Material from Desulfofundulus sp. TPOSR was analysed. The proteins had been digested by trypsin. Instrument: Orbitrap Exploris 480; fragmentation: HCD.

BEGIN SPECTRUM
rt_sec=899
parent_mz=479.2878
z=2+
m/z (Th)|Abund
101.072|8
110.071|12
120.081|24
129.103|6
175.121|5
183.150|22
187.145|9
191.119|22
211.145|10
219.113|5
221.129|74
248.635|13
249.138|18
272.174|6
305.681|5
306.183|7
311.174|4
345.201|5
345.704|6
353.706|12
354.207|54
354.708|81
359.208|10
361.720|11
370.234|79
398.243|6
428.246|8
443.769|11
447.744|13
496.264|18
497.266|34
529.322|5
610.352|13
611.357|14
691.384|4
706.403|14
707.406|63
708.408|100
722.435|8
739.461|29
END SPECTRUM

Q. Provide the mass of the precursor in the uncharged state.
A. 956.561 Da. Working: subtract the proton mass 1.00728 from the m/z, then multiply by 2.

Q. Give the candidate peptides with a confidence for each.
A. {"AFPITRPR": "probable"}

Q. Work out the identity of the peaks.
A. 120.081 is imm. F; 175.121 is y1; 191.119 is a2; 219.113 is b2; 272.174 is y2; 361.720 is y6-NH3++; 370.234 is y6++; 443.769 is y7++; 529.322 is y4; 722.435 is y6-NH3; 739.461 is y6

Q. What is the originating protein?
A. Delta-aminolevulinic acid dehydratase (SAMN02745219_03070, A0A1M6L797, Desulfofundulus thermosubterraneus), residues 2 to 9.

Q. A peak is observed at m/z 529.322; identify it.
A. You are looking at y4 at m/z 529.322, which corresponds to the last 4 residues (TRPR), charge 1+.